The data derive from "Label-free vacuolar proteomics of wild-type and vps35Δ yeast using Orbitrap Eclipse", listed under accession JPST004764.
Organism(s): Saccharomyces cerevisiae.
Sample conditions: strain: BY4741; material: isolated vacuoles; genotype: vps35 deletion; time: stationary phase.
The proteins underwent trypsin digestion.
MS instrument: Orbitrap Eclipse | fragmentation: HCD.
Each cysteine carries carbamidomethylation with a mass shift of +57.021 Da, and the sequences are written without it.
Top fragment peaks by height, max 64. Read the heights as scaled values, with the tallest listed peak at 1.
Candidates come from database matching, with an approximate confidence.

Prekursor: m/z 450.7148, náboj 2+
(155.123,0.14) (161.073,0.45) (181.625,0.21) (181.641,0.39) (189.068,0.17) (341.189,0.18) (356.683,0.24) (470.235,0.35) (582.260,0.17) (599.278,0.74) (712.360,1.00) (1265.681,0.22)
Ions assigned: y3+ 341.189, y4+ 470.235, y5+ 599.278, y6+ 712.360, y6++ 356.683, b2+ 189.068, y5-NH3+ 582.260, a2+ 161.073
Putative IDs:
1. GMLEEGHK	very strong
Monoisotopic mass: 899.4171 Da; Error: -2.3 ppm; Bond coverage: 4 of 7; Protein: Heat shock protein 70 homolog LHS1 (LHS1, P36016); Protein positions: 693-700; Organism: Saccharomyces cerevisiae; Order not fixed by the main ion series: G1-M2, G6-K8